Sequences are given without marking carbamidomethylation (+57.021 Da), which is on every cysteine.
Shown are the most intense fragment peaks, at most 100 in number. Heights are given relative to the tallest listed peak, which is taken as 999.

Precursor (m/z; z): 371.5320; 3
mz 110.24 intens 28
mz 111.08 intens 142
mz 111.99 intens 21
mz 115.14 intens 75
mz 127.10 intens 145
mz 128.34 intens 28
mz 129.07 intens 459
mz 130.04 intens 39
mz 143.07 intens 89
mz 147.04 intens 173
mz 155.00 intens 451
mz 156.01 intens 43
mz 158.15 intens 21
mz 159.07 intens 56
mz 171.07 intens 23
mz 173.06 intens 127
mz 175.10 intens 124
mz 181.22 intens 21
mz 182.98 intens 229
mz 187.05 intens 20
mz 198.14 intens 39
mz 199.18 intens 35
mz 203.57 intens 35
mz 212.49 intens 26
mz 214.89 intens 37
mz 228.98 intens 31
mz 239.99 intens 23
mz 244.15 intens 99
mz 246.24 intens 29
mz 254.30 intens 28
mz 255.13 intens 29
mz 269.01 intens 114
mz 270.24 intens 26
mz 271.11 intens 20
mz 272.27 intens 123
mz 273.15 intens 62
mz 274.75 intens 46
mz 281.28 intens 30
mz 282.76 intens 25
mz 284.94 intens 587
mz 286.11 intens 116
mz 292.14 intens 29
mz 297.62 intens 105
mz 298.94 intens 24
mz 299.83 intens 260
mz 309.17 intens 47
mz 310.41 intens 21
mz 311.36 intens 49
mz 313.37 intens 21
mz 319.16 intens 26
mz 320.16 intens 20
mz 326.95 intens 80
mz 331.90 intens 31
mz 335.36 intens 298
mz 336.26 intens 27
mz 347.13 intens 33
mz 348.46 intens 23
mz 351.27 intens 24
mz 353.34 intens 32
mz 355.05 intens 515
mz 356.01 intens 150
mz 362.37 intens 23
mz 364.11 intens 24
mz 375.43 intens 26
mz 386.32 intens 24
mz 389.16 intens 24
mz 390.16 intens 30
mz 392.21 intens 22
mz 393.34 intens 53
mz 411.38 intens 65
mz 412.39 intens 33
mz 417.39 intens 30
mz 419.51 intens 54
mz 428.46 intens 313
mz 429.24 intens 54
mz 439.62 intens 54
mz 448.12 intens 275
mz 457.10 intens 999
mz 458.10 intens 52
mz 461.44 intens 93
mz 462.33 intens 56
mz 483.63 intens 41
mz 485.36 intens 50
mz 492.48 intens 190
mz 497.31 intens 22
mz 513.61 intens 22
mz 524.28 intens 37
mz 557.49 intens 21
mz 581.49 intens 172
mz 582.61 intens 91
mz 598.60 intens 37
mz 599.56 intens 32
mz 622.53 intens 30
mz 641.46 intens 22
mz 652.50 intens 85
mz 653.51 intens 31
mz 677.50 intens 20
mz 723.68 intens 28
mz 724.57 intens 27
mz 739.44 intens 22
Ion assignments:
| m/z | ion |
|---|---|
| 175.10 | y1 +R |
| 272.27 | y2 +P |
| 299.83 | y5++ +GLR |
| 335.36 | y6++ +A |
| 457.10 | y9++ +GDA |
| 492.48 | y10++ +A |
| 652.50 | y6-NH3 |
| 355.05 | b4-H2O |
| 173.06 | a2 |
| 428.46 | y3 or y8++ |
| 356.01 | b4-H2O isotope |
| 653.51 | y6-NH3 isotope |
Likeliest peptide: EAGDAAGLRPR (secure, 99%)
Formula: C45H77N17O16
Precursor error: +0.7 ppm
Matched intensity: 36%
Bond coverage: 6 of 10
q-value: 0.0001
Neutral mass: 1111.574 Da
Stretches of unproven order: G3-A5, G7-R9

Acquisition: The sample was sourced from Methylorubrum extorquens PA1. Conditions of this sample: strain: PA1; material: bacterial cells. Digestion enzyme: trypsin. Acquisition details: instrument Orbitrap Fusion, fragmentation HCD. Fragment m/z values are accurate only to about 0.5.